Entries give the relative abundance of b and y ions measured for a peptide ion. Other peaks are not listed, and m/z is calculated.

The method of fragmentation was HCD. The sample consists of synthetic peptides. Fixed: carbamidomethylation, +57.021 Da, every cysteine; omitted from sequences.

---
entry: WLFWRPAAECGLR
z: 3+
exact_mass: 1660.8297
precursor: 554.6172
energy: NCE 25
MZ: [300.17,437.22,505.26,515.27,608.31,634.30,681.84,738.38,873.42]
i: [10,1,2,3,16,1,100,23,2]
assignment: ["b2","y8++","y4","y9++","y10++","y5","y11++","y12++","y8"]

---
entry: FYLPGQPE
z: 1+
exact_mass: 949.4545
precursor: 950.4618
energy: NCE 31
MZ: [148.06,245.11,311.14,373.17,424.22,527.25,640.33,706.36]
i: [9,85,47,6,9,100,19,15]
assignment: ["y1","y2","b2","y3","b3","y5","y6","b6"]

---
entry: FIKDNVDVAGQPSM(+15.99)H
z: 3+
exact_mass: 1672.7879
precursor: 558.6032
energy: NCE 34
MZ: [156.08,244.10,261.16,303.11,308.13,359.20,389.25,390.14,416.71,466.25,487.20,504.28,618.32,672.28,717.39,743.31,832.42,842.38,931.49,957.41]
i: [23,10,8,13,2,2,1,13,24,3,100,5,11,20,8,16,48,3,7,2]
assignment: ["y1","y4++","b2","y2","y5++","b6++","b3","y3","b7++","b8++","y4","b4","b5","y6","b6","y7","b7","y8","b8","y9"]

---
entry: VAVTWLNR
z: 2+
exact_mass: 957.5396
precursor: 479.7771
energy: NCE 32
MZ: [171.11,175.12,270.18,289.16,294.67,345.19,371.23,402.25,588.33,689.37,788.44,859.48]
i: [63,11,8,8,3,4,3,24,52,100,67,35]
assignment: ["b2","y1","b3","y2","y4++","y5++","b4","y3","y4","y5","y6","y7"]

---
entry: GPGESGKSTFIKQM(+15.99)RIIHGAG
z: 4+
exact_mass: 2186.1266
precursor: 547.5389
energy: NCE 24
MZ: [147.08,155.08,204.10,212.10,341.15,462.93,525.62,563.81,587.33,595.31,616.33,620.35,659.34,662.02,678.36,681.03,693.89,787.93]
i: [11,14,6,3,9,3,6,9,6,3,37,11,9,17,100,6,6,3]
assignment: ["y2","b2","y3","b3","b4","y12+++","y14+++","y10++","y16+++","b12++","b17+++","y11++","b13++","b18+++","y19+++","b19+++","y12++","y14++"]

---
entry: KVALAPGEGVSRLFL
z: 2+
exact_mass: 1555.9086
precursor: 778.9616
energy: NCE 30
MZ: [228.17,299.21,412.29,483.33,537.80,573.32,583.34,635.39,639.88,713.41,766.45,791.48,920.52,977.54,1074.59,1145.63,1258.72,1329.75,1428.82]
i: [5,8,10,34,9,3,2,2,3,5,2,8,2,5,100,27,8,16,3]
assignment: ["b2","b3","b4","b5","y10++","y11++","b12++","y5","b13++","b14++","b8","y7","y8","y9","y10","y11","y12","y13","y14"]

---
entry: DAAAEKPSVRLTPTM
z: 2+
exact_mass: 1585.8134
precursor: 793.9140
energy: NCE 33
MZ: [150.06,187.07,251.11,258.11,329.15,348.16,449.21,458.19,501.28,565.32,620.34,629.84,665.36,700.88,718.39,719.39,736.40,817.46,904.49,1001.54,1129.64,1239.67,1258.68,1329.72,1400.76]
i: [1,16,3,38,21,10,1,9,2,9,2,2,3,5,2,2,4,2,4,100,18,3,11,5,2]
assignment: ["y1","b2","y2","b3","b4","y3","y4","b5","y9++","y10++","b12++","y11++","y12++","y13++","y6","b14++","y14++","y7","y8","y9","y10","b12","y11","y12","y13"]

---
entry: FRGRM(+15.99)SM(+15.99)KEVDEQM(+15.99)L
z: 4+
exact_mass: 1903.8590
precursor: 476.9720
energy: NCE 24
MZ: [132.10,279.14,332.67,385.85,418.87,457.22,500.23,513.75,517.30,542.92,578.27,591.93,627.81,664.33,685.32,749.84,813.87]
i: [23,10,8,5,3,49,31,5,21,100,3,46,3,10,5,3,5]
assignment: ["y1","y2","b5++","b9+++","b10+++","b11+++","b12+++","b8++","b4","b13+++","b9++","b14+++","b10++","b5","b11++","b12++","b13++"]

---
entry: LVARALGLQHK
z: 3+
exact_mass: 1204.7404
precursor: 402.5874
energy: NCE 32
MZ: [147.11,213.16,220.65,256.17,284.17,412.23,440.30,461.78,497.30,511.34,525.31,546.84,681.44,695.42,766.46,794.52,922.58]
i: [23,9,2,1,50,3,5,2,100,10,2,82,25,3,4,2,2]
assignment: ["y1","b2","b4++","b5++","y2","y3","b4","y8++","y9++","b5","y4","y10++","b7","y6","y7","b8","b9"]

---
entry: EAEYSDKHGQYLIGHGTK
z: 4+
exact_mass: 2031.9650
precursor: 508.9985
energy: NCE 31
MZ: [147.11,167.09,201.09,221.62,248.16,250.13,305.18,306.68,330.13,363.22,404.22,442.24,444.75,446.91,485.26,499.26,508.78,514.27,537.29,568.62,605.82,611.64,612.35,629.63,669.87,725.43,727.38,770.90,852.43,888.49,1073.57,1210.63]
i: [16,2,22,18,3,12,38,11,5,6,5,20,6,10,8,100,4,48,13,38,26,7,85,7,8,22,18,35,8,16,5,2]
assignment: ["y1","y5+++","b2","y4++","y2","y5++","y3","y6++","b3","y7++","y11+++","y4","y8++","y12+++","y13+++","y5","y9++","y14+++","y10++","y15+++","y11++","y16+++","y6","b17+++","y12++","y7","y13++","y14++","y15++","y8","y10","y11"]

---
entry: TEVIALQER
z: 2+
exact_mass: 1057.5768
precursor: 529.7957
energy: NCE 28
MZ: [231.10,330.17,365.22,414.75,514.29,545.30,616.34,729.43,828.49,957.54]
i: [100,28,1,10,3,30,1,69,64,2]
assignment: ["b2","b3","y6++","y7++","b5","y4","y5","y6","y7","y8"]

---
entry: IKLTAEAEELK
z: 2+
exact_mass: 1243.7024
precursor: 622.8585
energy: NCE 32
MZ: [147.11,242.19,260.20,355.27,389.24,456.32,493.26,518.28,527.36,566.32,589.32,656.40,718.36,789.40,856.48,890.45,985.52,1003.53,1131.63]
i: [11,39,16,20,8,2,2,7,2,40,14,1,11,24,2,64,13,100,4]
assignment: ["y1","b2","y2","b3","y3","b4","b9++","y4","b5","y10++","y5","b6","y6","y7","b8","y8","b9","y9","y10"]

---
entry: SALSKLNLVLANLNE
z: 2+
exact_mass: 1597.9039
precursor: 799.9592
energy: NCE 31
MZ: [148.06,159.08,262.10,272.16,359.19,375.19,414.25,463.79,487.29,489.23,520.33,555.85,560.27,600.37,612.87,669.41,673.35,714.41,772.42,827.50,926.57,1039.65,1110.69,1224.73,1327.76,1337.82]
i: [8,15,93,13,10,26,14,37,10,12,39,23,12,26,6,51,19,25,8,61,100,46,31,26,5,12]
assignment: ["y1","b2","y2","b3","b4","y3","b8++","b9++","b5","y4","b10++","b11++","y5","b6","b12++","b13++","y6","b7","y7","b8","b9","b10","b11","b12","y12","b13"]